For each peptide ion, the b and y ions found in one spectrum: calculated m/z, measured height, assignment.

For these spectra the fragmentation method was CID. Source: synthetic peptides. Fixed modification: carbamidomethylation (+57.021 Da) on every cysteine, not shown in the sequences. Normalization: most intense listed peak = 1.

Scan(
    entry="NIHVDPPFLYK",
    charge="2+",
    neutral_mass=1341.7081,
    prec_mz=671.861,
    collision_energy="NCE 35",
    MZ=[310.18,334.19,365.19,423.26,464.26,517.28,558.30,570.33,579.29,614.84,764.43,879.46,920.46,978.53,1033.55,1115.59,1196.61],
    relInt=[0.02,0.02,0.15,0.01,0.15,0.01,0.84,0.01,0.62,0.05,1.00,0.32,0.03,0.19,0.06,0.06,0.05],
    label=["y2","y5(2+)","b3","y3","b4","b9(2+)","y9(2+)","y4","b5","y10(2+)","y6","y7","b8","y8","b9","y9","b10"]
)

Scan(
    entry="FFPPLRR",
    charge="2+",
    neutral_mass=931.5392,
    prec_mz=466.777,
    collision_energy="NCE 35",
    MZ=[175.12,271.18,295.14,319.71,331.22,393.24,444.30,541.36,638.41,758.43],
    relInt=[0.06,0.06,0.05,1.00,0.06,0.06,0.03,0.09,0.16,0.03],
    label=["y1","y4(2+)","b2","y5(2+)","y2","y6(2+)","y3","y4","y5","b6"]
)

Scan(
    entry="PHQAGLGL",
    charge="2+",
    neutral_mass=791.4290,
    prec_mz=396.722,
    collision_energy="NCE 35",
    MZ=[132.10,189.12,235.12,302.21,331.17,348.20,359.23,363.18,430.27,434.21,491.24,558.32,604.32,661.34],
    relInt=[0.18,0.58,0.27,0.08,0.22,0.01,0.16,0.11,0.12,0.17,0.10,0.10,1.00,0.38],
    label=["y1","y2","b2","y3","b7(2+)","y7(2+)","y4","b3","y5","b4","b5","y6","b6","b7"]
)

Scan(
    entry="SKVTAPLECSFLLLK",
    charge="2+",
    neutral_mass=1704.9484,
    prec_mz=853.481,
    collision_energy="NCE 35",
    MZ=[315.20,373.28,416.25,486.36,487.29,610.34,645.86,697.42,720.47,723.89,745.92,780.43,809.97,826.47,880.50,986.50,1009.54,1073.53,1122.62,1219.68,1220.60,1290.71,1333.68,1391.76,1446.77,1490.83,1559.85],
    relInt=[0.04,0.02,0.03,0.01,0.19,0.05,0.02,0.01,0.02,0.01,0.03,0.02,0.02,0.04,0.06,0.01,0.05,0.03,0.02,1.00,0.43,0.16,0.03,0.25,0.05,0.12,0.03],
    label=["b3","y3","b4","y4","b5","y10(2+)","y11(2+)","b7","y6","b13(2+)","y13(2+)","b14(2+)","y14(2+)","b8","y7","b9","y8","b10","y9","y10","b11","y11","b12","y12","b13","y13","b14"]
)

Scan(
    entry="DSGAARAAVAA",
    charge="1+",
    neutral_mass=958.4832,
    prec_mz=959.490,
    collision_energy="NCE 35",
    MZ=[558.34,629.37,700.41,757.43,799.41,844.46,870.44],
    relInt=[0.04,0.02,0.02,0.02,0.04,1.00,0.11],
    label=["y6","y7","y8","y9","b9","y10","b10"]
)